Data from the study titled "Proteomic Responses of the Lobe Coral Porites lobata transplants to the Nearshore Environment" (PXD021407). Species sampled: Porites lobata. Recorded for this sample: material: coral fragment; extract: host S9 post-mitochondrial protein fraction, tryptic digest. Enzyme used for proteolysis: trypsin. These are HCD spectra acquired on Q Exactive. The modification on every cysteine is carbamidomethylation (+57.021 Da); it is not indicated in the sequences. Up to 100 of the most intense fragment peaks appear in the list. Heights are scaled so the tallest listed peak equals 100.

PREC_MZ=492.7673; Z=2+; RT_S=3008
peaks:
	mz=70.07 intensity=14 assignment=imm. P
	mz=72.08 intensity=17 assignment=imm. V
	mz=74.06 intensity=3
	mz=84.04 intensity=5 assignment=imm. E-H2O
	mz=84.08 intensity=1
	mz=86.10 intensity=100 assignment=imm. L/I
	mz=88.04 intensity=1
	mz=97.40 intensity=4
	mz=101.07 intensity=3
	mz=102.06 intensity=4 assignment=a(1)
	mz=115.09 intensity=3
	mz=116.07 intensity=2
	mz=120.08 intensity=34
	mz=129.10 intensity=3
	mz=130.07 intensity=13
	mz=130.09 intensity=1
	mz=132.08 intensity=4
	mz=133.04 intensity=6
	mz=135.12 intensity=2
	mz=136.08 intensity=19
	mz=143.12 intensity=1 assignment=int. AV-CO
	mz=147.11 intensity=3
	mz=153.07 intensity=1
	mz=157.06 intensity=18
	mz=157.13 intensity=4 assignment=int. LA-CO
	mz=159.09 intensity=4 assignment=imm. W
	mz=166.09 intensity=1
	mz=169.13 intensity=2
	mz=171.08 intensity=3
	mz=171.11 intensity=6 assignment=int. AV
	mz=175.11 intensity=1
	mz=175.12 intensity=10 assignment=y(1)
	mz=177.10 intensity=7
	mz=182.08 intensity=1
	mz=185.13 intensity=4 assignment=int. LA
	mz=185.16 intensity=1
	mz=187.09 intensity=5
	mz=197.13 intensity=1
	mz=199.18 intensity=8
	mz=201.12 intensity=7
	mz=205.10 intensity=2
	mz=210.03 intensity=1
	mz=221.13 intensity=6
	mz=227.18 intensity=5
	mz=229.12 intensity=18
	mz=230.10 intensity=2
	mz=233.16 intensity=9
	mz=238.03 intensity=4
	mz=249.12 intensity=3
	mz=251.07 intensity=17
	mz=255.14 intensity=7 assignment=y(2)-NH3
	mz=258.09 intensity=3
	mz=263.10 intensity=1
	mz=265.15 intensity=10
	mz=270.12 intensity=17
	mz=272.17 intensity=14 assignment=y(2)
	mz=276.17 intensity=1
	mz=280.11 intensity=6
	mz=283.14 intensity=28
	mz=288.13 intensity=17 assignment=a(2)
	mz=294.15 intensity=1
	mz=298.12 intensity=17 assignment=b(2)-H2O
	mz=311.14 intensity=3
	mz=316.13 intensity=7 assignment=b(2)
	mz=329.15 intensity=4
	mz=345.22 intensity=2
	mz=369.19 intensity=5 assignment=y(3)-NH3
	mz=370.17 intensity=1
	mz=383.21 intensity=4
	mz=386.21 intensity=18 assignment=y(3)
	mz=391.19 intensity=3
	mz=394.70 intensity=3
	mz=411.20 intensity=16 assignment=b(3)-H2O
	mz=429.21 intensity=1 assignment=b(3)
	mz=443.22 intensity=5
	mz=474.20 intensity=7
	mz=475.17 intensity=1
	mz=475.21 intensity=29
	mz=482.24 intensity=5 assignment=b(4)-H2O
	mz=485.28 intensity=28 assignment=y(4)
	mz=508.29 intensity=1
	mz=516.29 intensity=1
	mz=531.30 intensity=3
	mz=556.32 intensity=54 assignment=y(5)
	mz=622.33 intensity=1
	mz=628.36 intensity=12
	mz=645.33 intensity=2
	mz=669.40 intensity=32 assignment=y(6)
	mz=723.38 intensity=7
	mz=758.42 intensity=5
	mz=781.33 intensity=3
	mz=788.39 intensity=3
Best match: EWLAVNPR (prob. 0.99)
Modifications: none; Chemical formula: C45H69N13O12; Calculated monoisotopic mass: 983.5189 Da; Precursor mass error: +1.2 ppm; Matched intensity: 50%; Bond coverage: 6 of 7; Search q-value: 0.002; Precursor neutral mass: 983.520 Da; Peptide ends: one end was not made by the enzyme; Order not fixed by the main ion series: E1-W2